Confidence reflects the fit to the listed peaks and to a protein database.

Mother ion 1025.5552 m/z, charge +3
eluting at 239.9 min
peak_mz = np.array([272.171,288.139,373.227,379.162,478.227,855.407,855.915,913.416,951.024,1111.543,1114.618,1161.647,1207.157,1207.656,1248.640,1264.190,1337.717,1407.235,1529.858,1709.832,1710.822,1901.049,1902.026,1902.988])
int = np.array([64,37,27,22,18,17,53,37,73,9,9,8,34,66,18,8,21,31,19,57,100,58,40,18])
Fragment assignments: 1901.049 y17, 951.024 y17²⁺, 1114.618 y20²⁺, 1207.656 y22²⁺, 1264.190 y23²⁺, 1337.717 y24²⁺, 288.139 b3
Possible peptides:
- VMGIFLGQ(+0.98)DVIPIDLAETPQKSQLVFSK: 0.70
- VMGIFLGQDVIPIDLAETPQKSQLVFSK picked at isotope +1: 0.15
- anything else: 0.15
Source protein: Glycosyl transferase (PP_1786, Q88LZ0)
Organism: Pseudomonas putida
Observed mass: 3073.644 Da

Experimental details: This one is from Pseudomonas putida KT2440. Sample details: strain: PaW85 (KT2440 isogenic); material: whole cells; genotype: rluA deletion; medium: M9 glucose + casamino acids; time: mid-log phase. The proteins were cleaved with trypsin. Acquisition was done on LTQ Orbitrap XL.